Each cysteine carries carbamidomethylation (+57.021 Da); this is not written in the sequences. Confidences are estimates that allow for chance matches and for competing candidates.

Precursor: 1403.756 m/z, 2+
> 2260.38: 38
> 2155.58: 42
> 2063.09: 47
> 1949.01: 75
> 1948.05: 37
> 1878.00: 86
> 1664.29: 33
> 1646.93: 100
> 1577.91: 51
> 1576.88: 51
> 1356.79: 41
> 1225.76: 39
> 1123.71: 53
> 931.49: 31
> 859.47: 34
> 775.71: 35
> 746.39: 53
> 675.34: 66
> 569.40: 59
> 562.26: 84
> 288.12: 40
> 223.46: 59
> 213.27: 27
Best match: SFQQALALATEAGYMTPETVKPLLVK
Chance of being right: 90%
Not ruled out: n/a
Molecular formula: C128H208N30O38S; Monoisotopic mass: 2805.4987 Da; Neutral mass: 2805.497 Da
Ions assigned: 569.40 is y5, 1123.71 is y10, 1646.93 is y15, 1948.05 is y18, 562.26 is b5, 675.34 is b6, 746.39 is b7, 859.47 is b8

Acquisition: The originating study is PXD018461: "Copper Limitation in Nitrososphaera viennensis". Source species: Nitrososphaera viennensis EN76. Digest: trypsin. The data come from Q Exactive Plus. The software merged each recognised isotope cluster into one peak at charge 1.